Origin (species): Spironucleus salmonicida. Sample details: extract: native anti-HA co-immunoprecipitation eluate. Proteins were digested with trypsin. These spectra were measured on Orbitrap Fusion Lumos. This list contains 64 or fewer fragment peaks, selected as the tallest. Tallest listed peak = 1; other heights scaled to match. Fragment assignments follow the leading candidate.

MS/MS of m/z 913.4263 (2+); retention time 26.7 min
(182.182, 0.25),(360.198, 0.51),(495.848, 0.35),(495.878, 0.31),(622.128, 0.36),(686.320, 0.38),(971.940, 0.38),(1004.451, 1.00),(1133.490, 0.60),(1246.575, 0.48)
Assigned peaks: y_3 +GQR 360.20; y_6 +PND 686.32; y_9 +GFN 1004.45; y_10 +E 1133.49; y_11 +I 1246.58
Shortlist:
1. VIGM(+15.99)YIEGFNPNDGQR [90%]
Modifications: oxidation on M4
Chemical formula: C79H120N22O26S
Error: -4.6 ppm
Cleavages seen: 5 of 15
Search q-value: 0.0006